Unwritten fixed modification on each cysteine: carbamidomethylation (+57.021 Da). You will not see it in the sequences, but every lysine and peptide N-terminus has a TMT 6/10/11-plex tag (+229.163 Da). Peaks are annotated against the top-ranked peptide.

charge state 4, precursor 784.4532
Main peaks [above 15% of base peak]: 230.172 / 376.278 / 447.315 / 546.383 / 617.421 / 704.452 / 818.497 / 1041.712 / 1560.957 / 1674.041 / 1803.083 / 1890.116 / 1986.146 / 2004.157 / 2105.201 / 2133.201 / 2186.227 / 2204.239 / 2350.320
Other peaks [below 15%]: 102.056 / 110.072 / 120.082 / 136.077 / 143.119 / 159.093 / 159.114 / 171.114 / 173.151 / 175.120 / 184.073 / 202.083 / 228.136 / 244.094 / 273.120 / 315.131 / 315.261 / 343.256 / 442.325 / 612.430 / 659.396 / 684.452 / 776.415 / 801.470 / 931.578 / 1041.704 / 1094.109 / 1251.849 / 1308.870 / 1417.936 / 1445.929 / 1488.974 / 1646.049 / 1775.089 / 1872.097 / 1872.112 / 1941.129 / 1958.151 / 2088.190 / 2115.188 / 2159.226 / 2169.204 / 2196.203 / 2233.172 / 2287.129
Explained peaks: immonium E at 102.056, immonium H at 110.072, int LG-28 at 143.119, int LG at 171.114, int SN-18 at 184.073, int SN at 202.083, int IN at 228.136, whole tag at 230.172, int NE at 244.094, int NSA at 273.120, int NEA at 315.131, a1 at 315.261, b1 at 343.256, y1 at 376.278, b2 at 442.325, y2 at 447.315, y3 at 546.383, y4 at 617.421, b4 at 684.452, y5 at 704.452, y6-17 at 801.470, y6 at 818.497, y7 at 931.578, b5 at 1041.704, b16-17^2 at 1094.109, b7 at 1251.849, b8 at 1308.870, a9 at 1417.936, b9 at 1445.929, b10 at 1560.957, a11 at 1646.049, b11 at 1674.041, a12 at 1775.089, b12 at 1803.083, b13-18 at 1872.097, b13 at 1890.116, b14-18 at 1986.146, b14 at 2004.157, a15 at 2105.201, b15-18 at 2115.188, b15 at 2133.201, b16-18 at 2186.227, b16 at 2204.239
Putative peptide: IVLEKPLGHDLESNEAINSAVAK
Match probability: 99%
Theoretical neutral mass: 3133.7955 Da
Share of listed intensity explained: 88%
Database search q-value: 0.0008
From protein: Glucose-6-phosphate 1-dehydrogenase (zwf3, Q0JY26)
Organism: Cupriavidus necator
Observed mass: 3133.784 Da
Stretches of unproven order: L3-E4, P6-L7

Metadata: The specimen is from Cupriavidus necator H16. Sample details: strain: H16; material: cells. The protease used was trypsin. MS instrument: Q Exactive. These are deconvoluted peaks, so an ion of higher charge, the precursor included, can appear at its 1+ m/z.